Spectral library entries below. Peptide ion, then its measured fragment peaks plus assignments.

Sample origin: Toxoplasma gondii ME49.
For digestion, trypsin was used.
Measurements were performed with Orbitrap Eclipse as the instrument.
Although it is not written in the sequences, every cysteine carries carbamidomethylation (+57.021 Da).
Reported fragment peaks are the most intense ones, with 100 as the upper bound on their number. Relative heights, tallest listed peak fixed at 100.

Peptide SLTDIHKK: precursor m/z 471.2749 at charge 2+
84.081[5] immonium K-NH3
86.096[13] immonium L/I
110.071[33] immonium H
120.080[3]
129.102[7] y_1-H2O
130.087[4] y_1-NH3
134.116[2]
147.114[6] y_1
173.129[100] a_2
175.119[2]
178.133[2]
181.520[5]
201.124[23] b_2
209.104[3]
217.082[3] internal-TD
251.150[3] internal-IH
257.198[2] y_2-H2O
266.162[11] internal-HK
275.209[9] y_2
338.160[3]
353.174[2]
356.172[7]
362.178[5]
362.219[3]
366.177[3] internal-DIH
371.218[11] y_6^2
374.216[6]
379.244[5] internal-IHK
397.701[2]
412.268[10] y_3
417.201[3] b_4
427.761[5] y_7^2
439.233[4]
453.265[2]
462.270[11] precursor-H2O^2
467.227[11] internal-TDIH
489.250[2]
525.352[16] y_4
557.268[2]
586.296[37]
595.322[11]
640.378[14] y_5
670.351[2]
723.429[3]
741.426[75] y_6
751.418[2]
795.437[2] b_7
813.446[2]
Probability correct: 99%

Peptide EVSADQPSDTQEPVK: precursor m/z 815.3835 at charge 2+
101.071[2] immonium Q
102.912[1]
110.071[4]
120.081[2]
129.102[7] y_1-H2O
130.086[2] y_1-NH3
131.081[4] internal-SA-CO
133.060[3]
147.113[6] y_1
148.890[2]
148.911[5]
148.921[5]
158.092[2]
159.076[9] internal-SA
175.119[13]
183.113[5]
185.165[2]
201.123[18] a_2
211.106[6] b_2-H2O
225.098[4]
229.118[7] b_2
231.096[2]
234.145[8]
244.092[6] internal-DQ
255.146[5]
258.145[3] internal-VSA
272.172[4]
274.105[14] internal-SAD
280.130[5]
291.130[5]
298.105[4]
298.140[13] b_3-H2O
300.117[3] internal-PSD
318.124[11]
318.182[10]
323.171[4]
343.235[14] y_3
351.167[6]
369.178[6] b_4-H2O
402.163[5] internal-SADQ
427.146[5]
453.249[3]
454.267[4] y_4-H2O
472.277[7] y_4
481.186[8]
481.258[3]
484.207[5] b_5-H2O
500.751[6] y_9^2
529.227[4] internal-PSDTQ
531.202[3]
600.321[3]
628.258[7]
630.277[3] b_6
658.271[16] internal-PSDTQE
701.387[13] y_6
717.328[3]
724.379[6]
751.399[10]
770.309[5]
797.379[7]
798.367[7]
860.473[7]
903.442[9] y_8
982.477[7] y_9-H2O
1000.498[100] y_9
1089.444[4]
1110.553[4] y_10-H2O
1111.526[17] y_10-NH3
1128.560[5] y_10
1159.484[4]
1160.485[5]
1169.562[4]
1243.583[12] y_11
1297.538[4]
1314.618[6] y_12
1401.650[9] y_13
Probability correct: 99%

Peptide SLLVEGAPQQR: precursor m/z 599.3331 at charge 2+
86.096[18] immonium L/I
87.108[2]
89.988[2]
102.055[4] immonium E
110.070[4]
120.081[4]
129.101[9]
132.314[3]
136.075[3]
147.112[8]
157.133[11]
169.098[3] internal-AP
173.128[26] a_2
175.118[10] y_1
181.519[12]
185.164[14] internal-LV-CO
199.107[3]
201.103[4]
201.123[45] b_2
213.159[7] internal-LV
228.133[3]
229.116[3] internal-VE
234.145[7]
255.146[4]
264.646[4]
269.186[6]
314.207[33] b_3
392.205[4]
413.272[4] b_4
432.513[4]
447.176[4]
448.747[4]
511.268[6] y_4-NH3
528.290[33] y_4
539.289[4]
581.982[5]
590.840[9]
621.300[5]
656.348[68] y_6
661.312[7]
669.825[26]
683.836[4]
723.339[8]
728.407[8]
764.314[8]
767.392[6]
782.397[5]
783.396[7]
784.423[4]
785.390[100] y_7
793.367[4]
806.368[15]
814.307[4]
827.492[6]
836.415[4]
884.460[61] y_8
893.354[11]
897.478[5]
906.454[7]
937.447[4]
964.390[4]
997.543[21] y_9
Probability correct: 99%

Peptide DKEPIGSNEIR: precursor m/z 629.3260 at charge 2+
129.102[10]
158.092[2] y_1-NH3
175.119[8] y_1
183.149[4] internal-PI-CO
184.108[1]
186.087[1]
195.113[3]
209.092[4]
211.144[1] internal-PI
213.123[1]
226.119[10] b_2-H2O
227.103[2] b_2-NH3
229.118[1]
240.134[3] internal-KE-H2O
244.129[11] b_2
257.114[2]
258.145[1] internal-KE
268.129[2]
271.176[2] y_2-NH3
286.140[5]
288.203[6] y_2
337.151[1]
338.135[2]
342.203[2]
345.177[2] a_3
355.161[10] b_3-H2O
356.146[2] b_3-NH3
373.172[19] b_3
384.261[2]
443.243[7] y_8^2
500.356[2]
531.290[2] y_4
571.810[1] y_10^2
598.284[1] internal-PIGSNE
611.388[4]
612.370[1]
618.321[3] y_5
620.319[2] precursor-H2O^2
656.409[4]
658.320[1] y_6-NH3
675.342[20] y_6
770.450[3]
788.426[8] y_7
867.465[3] y_8-H2O
868.453[3] y_8-NH3
885.479[100] y_8
898.502[1]
985.543[2]
996.508[4] y_9-H2O
1014.519[20] y_9
1072.573[3]
Probability correct: 99%

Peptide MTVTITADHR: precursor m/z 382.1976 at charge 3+
84.044[8]
84.081[6]
86.096[29] immonium L/I
101.071[9]
102.055[5]
104.053[20] immonium M
110.071[9] immonium H
112.076[5]
112.087[3] immonium R-NH3
115.087[9]
120.081[100]
128.107[6]
129.066[7]
129.102[18]
130.086[6]
143.082[9]
143.118[4]
147.113[16]
157.133[4]
158.093[9] y_1-NH3
159.092[5]
160.079[26]
169.135[3]
173.129[45]
175.119[45] y_1
176.107[57]
181.097[3]
181.497[3]
183.113[6]
183.149[17]
186.091[9]
187.145[26]
191.119[7]
197.128[19]
201.124[19]
205.101[11] a_2
211.144[11]
215.085[6] b_2-H2O
215.140[17]
218.150[8]
219.149[30]
221.129[43]
223.156[4]
229.130[5]
233.097[5] b_2
233.165[5]
242.149[5]
246.156[7]
247.144[8]
249.123[9]
251.151[4]
252.142[6]
258.163[21]
259.139[4]
276.167[5]
280.167[4]
284.162[8] internal-TVT-H2O
294.169[5] y_2-H2O
295.153[3] y_2-NH3
298.177[15]
300.150[4] y_5^2
302.171[4] internal-TVT
303.178[5]
305.182[34]
312.178[83] y_2
351.204[10]
353.183[3]
369.219[10]
387.199[3]
393.225[11]
404.226[19]
415.199[4] b_4-H2O
418.267[16]
432.221[7]
436.231[5]
437.233[13]
461.289[3]
497.308[7]
498.242[11] y_4
503.272[3]
504.256[11]
515.319[65]
517.310[73]
517.398[4]
521.282[16]
534.364[3]
535.363[4]
545.303[10]
550.319[8]
562.315[3]
563.317[5]
581.280[3] y_5-H2O
593.339[6]
599.289[38] y_5
616.362[5]
620.349[6]
621.354[16]
664.377[48]
712.372[11] y_6
813.419[23] y_7
Probability correct: 99%